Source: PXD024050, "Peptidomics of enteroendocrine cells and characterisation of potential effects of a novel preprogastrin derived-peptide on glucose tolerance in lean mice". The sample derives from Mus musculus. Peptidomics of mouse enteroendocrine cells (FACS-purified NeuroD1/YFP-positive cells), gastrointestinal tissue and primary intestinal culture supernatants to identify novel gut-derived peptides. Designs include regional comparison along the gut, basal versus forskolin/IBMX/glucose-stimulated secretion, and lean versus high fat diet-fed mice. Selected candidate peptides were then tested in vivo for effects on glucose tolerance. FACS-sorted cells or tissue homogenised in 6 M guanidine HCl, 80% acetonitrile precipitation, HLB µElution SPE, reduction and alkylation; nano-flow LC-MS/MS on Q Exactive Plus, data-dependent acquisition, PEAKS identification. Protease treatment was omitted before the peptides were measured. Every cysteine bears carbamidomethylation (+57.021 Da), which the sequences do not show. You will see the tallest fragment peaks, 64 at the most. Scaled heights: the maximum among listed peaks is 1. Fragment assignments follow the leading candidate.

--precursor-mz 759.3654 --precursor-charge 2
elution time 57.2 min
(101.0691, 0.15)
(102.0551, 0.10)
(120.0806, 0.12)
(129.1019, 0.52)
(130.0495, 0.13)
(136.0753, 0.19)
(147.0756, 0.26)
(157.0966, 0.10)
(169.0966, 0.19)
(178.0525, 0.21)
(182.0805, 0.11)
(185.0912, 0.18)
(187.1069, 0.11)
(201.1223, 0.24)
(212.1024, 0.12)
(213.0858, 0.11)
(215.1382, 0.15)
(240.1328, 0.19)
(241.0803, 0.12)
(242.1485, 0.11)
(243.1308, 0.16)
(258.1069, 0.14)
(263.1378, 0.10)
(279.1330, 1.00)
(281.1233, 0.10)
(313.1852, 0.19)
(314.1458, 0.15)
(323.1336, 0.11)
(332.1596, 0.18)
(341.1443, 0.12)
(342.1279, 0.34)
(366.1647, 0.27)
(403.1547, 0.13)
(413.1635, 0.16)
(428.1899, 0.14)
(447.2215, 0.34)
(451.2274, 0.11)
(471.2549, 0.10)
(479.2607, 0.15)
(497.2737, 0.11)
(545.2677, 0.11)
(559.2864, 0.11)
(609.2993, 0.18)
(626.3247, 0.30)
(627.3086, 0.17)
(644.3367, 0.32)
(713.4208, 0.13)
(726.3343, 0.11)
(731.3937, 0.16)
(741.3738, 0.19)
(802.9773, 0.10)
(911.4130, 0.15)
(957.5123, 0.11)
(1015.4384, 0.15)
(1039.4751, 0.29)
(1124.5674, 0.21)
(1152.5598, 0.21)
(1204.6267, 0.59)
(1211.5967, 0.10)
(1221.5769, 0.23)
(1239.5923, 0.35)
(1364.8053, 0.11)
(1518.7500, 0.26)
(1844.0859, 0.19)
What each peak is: 101.0691 immonium Q; 102.0551 a1; 136.0753 immonium Y; 182.0805 y1; 215.1382 a2; 243.1308 b2; 279.1330 y2; 313.1852 internal AQI; 314.1458 internal NAQ; 366.1647 y3; 726.3343 b6; 911.4130 b8; 1039.4751 b9; 1124.5674 a10; 1152.5598 b10; 1211.5967 a11; 1221.5769 b11-H2O; 1239.5923 b11
Putative IDs:
  ELRDPDNAQISPY (confidence 99%)
PTMs: none
Chemical formula: C65H100N18O24
Theoretical neutral mass: 1516.7158 Da
Precursor error: +0.3 ppm
Intensity explained: 33%
Backbone bonds with an ion: 7 of 12
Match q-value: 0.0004
Source protein: Caspase-8 (Casp8, O89110)
Protein positions: 89-101
Protein's organism: Mus musculus
Neutral mass: 1516.716 Da
Residues the ladder does not order: E1-L2, R3-D6, N7-A8